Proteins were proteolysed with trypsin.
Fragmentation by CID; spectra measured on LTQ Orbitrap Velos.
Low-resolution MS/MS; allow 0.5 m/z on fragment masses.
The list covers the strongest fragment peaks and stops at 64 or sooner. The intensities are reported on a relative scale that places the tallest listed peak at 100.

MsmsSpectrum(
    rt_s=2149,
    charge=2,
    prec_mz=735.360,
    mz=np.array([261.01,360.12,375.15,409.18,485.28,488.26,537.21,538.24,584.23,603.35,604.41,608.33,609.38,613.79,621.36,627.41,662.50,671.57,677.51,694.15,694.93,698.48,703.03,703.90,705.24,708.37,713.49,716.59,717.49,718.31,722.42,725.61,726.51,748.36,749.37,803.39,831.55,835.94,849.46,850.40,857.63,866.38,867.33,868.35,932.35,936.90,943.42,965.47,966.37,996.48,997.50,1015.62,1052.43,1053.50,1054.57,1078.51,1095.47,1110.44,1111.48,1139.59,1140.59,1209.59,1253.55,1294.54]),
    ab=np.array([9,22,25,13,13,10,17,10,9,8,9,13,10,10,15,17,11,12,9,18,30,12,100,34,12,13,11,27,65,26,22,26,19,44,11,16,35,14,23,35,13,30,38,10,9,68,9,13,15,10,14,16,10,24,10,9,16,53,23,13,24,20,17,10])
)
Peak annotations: 261.01 (b2 or y2) | 360.12 (b3) | 375.15 (y3) | 488.26 (y4) | 603.35 (b5-H2O) | 621.36 (b5) | 705.24 (b6-NH3) | 722.42 (b6) | 748.36 (y6) | 749.37 (y6 isotope) | 849.46 (y7) | 965.47 (b8-NH3) | 996.48 (y8) | 1078.51 (b9-NH3) | 1095.47 (b9) | 1110.44 (y9) | 1111.48 (y9 isotope) | 1209.59 (y10 or b10)
Candidates, best first:
1. M(+15.99)LVNM(+15.99)TPYINNK | high
Elemental formula: C63H104N16O20S2
Theoretical neutral mass: 1468.7054 Da
Explained intensity: 26%
Cleavages seen: 6 of 11
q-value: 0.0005